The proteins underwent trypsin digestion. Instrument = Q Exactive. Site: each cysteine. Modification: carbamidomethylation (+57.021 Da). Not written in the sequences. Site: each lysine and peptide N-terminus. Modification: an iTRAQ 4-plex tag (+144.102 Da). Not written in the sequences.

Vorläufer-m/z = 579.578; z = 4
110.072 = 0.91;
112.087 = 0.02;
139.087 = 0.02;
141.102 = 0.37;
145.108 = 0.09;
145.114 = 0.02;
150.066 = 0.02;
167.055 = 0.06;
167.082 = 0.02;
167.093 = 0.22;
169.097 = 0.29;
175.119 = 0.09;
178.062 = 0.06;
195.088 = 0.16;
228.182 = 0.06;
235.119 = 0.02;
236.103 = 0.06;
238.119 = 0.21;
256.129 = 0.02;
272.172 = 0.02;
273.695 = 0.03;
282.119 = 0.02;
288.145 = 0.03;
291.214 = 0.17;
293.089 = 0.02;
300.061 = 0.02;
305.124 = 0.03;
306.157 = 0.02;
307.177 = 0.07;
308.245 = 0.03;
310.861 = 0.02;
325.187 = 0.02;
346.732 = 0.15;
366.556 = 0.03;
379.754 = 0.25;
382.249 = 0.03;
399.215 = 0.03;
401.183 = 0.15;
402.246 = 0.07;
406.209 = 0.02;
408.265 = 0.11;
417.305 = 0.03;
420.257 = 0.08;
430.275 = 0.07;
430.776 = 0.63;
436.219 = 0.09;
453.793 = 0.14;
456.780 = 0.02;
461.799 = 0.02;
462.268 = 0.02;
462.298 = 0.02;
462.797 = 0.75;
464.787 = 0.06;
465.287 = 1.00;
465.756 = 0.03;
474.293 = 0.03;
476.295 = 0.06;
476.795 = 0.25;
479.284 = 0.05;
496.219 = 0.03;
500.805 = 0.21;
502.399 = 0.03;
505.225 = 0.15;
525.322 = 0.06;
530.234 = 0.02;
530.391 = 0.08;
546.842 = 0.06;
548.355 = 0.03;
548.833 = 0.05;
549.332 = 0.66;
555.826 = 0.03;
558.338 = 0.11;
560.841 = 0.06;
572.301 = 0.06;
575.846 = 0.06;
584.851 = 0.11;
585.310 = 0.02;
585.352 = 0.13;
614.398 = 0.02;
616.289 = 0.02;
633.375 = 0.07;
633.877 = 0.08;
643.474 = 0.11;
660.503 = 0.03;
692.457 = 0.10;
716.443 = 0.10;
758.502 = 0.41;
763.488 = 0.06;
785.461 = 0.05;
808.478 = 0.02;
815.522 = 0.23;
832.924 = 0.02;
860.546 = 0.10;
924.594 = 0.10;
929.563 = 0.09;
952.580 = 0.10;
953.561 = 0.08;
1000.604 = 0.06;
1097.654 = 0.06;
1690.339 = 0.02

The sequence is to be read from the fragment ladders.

Since the precursor at m/z 579.578 has charge 4+, its neutral mass is 2314.283 Da.

From the C-terminus, the y series, with water plus one proton (19.018) as its origin:
y1 291.214: +272.196 = K(+144.10)
y2 420.257: +129.043 = E
y3 692.457: +272.200 = K(+144.10)
y4 763.488: +71.031 = A
y5 860.546: +97.058 = P
What is left from the last y ion to MH+: 1454.74 = a gap, left open

b series, reading in from the N-terminus, initial value a proton (1.007):
b1 417.305: +416.298 = K(+144.10) with the terminal +144.10
b2 530.391: +113.086 = L/I
b3 643.474: +113.083 = L/I
b4 758.502: +115.028 = D
b5 815.522: +57.020 = G
b6 952.580: +137.058 = H

Across the two ladders, b 952.580 to the complement of y 860.546: 503.17 = a gap, left open

What the steps support is KLLDGH<gap 503.17>PAKEK; they leave the rest open. Any L could be I.

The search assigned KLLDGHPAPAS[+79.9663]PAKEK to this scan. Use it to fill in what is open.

- PAPAS[+79.9663]: calculated 503.178, observed 503.17
Peptide mass: 2314.290 Da (calculated).

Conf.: confident
Annotated peaks: [(465.287, "y(6)-H3PO4²⁺"), (110.072, "imm. H"), (549.332, "y(8)-H3PO4²⁺"), (430.776, "y(5)²⁺"), (758.502, "b(4)"), (141.102, "int(PA-CO)"), (169.097, "int(PA)"), (476.795, "b(6)²⁺"), (379.754, "b(4)²⁺"), (815.522, "b(5)"), (167.093, "int(GH-CO)"), (500.805, "y(7)-H3PO4²⁺"), (291.214, "y(1)"), (195.088, "int(GH)"), (346.732, "y(3)²⁺"), (585.352, "y(9)-H3PO4²⁺ 13C"), (643.474, "b(3)"), (584.851, "y(9)-H3PO4²⁺"), (408.265, "b(5)²⁺"), (952.580, "b(6)"), (860.546, "y(5)"), (692.457, "y(3)"), (929.563, "y(6)-H3PO4"), (145.108, "whole tag"), (530.391, "b(2)"), (420.257, "y(2)"), (633.877, "y(10)-H3PO4²⁺ 13C"), (402.246, "y(2)-H2O"), (633.375, "y(10)-H3PO4²⁺"), (763.488, "y(4)"), (1097.654, "y(8)-H3PO4"), (525.322, "b(7)²⁺"), (560.841, "b(8)²⁺"), (1000.604, "y(7)-H3PO4"), (417.305, "b(1)"), (382.249, "y(4)²⁺"), (502.399, "a(2)"), (399.215, "y(8)³⁺"), (306.157, "int(HPA)"), (235.119, "int(HP)")]